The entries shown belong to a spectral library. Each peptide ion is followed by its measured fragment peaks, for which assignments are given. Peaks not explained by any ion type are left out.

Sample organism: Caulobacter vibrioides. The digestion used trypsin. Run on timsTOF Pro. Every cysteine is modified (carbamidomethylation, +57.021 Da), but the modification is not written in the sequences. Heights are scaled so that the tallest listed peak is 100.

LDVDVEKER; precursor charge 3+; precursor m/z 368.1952
x=330.1279 y=7 "DVD internal"
x=388.2085 y=10 "y6++"
x=429.1969 y=4 "DVDV internal"
x=432.2574 y=24 "y3"
x=437.7338 y=8 "y7++"
x=486.2524 y=4 "y8-H2O++"
x=543.2925 y=4 "y4-H2O"
x=544.2726 y=5 "y4-NH3"
x=561.2972 y=100 "y4"
x=643.3383 y=5 "y5-NH3"
x=660.3578 y=42 "y5"
x=757.3724 y=6 "y6-H2O"
x=775.3842 y=95 "y6"
Certainty: firm, 99%

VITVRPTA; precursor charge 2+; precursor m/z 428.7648
x=357.2252 y=3 "TVR internal"
x=370.2213 y=1 "y7-H2O++"
x=444.2555 y=4 "y4"
x=543.3253 y=7 "y5"
x=569.3754 y=1 "b5"
x=644.3680 y=100 "y6"
x=757.4481 y=12 "y7"
Certainty: firm, 99%

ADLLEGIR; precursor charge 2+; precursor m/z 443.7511
x=282.1427 y=1 "b3-H2O"
x=300.1536 y=7 "b3"
x=342.2006 y=1 "DLL internal"
x=345.2209 y=18 "y3"
x=413.2396 y=2 "b4"
x=456.2520 y=1 "y4-H2O"
x=457.2419 y=3 "y4-NH3"
x=474.2643 y=68 "y4"
x=569.3389 y=1 "y5-H2O"
x=587.3470 y=100 "y5"
x=700.4307 y=55 "y6"
x=797.4488 y=2 "y7-H2O"
x=815.4644 y=20 "y7"
Certainty: firm, 99%